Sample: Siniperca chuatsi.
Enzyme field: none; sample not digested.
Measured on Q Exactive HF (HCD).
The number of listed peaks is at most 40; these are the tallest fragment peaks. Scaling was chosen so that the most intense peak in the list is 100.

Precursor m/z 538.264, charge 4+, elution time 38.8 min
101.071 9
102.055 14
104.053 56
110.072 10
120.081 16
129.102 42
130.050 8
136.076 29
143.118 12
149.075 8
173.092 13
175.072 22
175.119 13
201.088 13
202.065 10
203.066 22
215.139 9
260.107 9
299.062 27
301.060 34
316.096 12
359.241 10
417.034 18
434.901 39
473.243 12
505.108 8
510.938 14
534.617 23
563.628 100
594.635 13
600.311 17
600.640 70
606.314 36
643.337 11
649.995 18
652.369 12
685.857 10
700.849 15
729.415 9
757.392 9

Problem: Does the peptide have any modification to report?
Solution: No, nothing to report.

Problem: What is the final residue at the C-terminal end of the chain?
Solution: R, arginine.

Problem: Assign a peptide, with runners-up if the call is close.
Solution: DSMQSALDSEVRSRNDALR
Certainty: secure

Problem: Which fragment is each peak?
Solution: 563.63: y15^3; 104.05: imm M; 434.90: y11^3; 606.31: y16^3; 534.62: y14^3; 203.07: b2; 175.07: a2; 650.00: y17^3; 700.85: y12-NH3^2; 510.94: y13^3; 102.06: imm E; 175.12: y1; 473.24: y12^3; 316.10: b3-H2O; 643.34: y11-NH3^2; 359.24: y3; 101.07: imm Q; 260.11: internal MQ; 757.39: y13-NH3^2